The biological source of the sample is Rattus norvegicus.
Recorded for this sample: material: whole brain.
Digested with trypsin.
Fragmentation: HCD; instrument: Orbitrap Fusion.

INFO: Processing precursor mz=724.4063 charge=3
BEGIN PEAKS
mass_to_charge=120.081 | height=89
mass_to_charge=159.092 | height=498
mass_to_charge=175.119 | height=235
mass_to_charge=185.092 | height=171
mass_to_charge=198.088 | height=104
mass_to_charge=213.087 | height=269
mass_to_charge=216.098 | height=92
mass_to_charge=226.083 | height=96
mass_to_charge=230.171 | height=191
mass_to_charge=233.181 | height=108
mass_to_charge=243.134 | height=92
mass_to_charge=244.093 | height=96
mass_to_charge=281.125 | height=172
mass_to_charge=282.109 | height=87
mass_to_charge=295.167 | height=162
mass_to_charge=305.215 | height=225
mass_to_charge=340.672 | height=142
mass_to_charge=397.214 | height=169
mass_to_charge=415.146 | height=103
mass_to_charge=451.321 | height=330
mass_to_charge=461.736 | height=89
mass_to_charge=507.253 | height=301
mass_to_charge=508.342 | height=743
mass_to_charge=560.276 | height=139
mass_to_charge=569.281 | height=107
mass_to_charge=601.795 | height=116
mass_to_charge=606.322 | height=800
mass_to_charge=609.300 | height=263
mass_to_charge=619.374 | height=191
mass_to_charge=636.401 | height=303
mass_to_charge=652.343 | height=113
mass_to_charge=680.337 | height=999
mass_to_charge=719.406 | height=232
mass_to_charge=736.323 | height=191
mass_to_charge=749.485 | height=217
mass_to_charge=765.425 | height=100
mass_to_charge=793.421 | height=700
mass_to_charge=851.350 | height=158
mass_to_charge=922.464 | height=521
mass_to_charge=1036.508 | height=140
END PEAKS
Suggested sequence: [TMTpro]-SGC[Carbamidomethyl]ALENTTAILQGK[TMTpro] [confident, 99%]
Chemical formula: C80[13C]14H161N21[15N]4O30S | Calculated monoisotopic mass: 2170.1913 Da | Error: +2.7 ppm | Share of listed intensity explained: 54% | Backbone bonds with an ion: 9 of 14 | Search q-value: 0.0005 | Protein: Threonylcarbamoyl-AMP synthase (Yrdc, Q499R4) | Organism: Rattus norvegicus | Measured neutral mass: 2170.197 Da | Order not shown by the fragments: S1-C3, T8-I11
Annotated peaks:
451.321,y1
508.342,y2
636.401,y3
749.485,y4
609.300,b3
680.337,b4
793.421,b5
922.464,b6
1036.508,b7
619.374,y3-NH3
652.343,a4
765.425,a5
198.088,internal NT-H2O
216.098,internal NT
226.083,internal EN-H2O
243.134,internal LE
244.093,internal EN
305.215,cleaved tag
Apparently also in the isolation window: [TMTpro]-WDLPDSDWDNDSSSAR (3+, m/z 724.00): y1 175.119, y5 507.253, b2 606.322, b3 719.406, y7 736.323, y8 851.350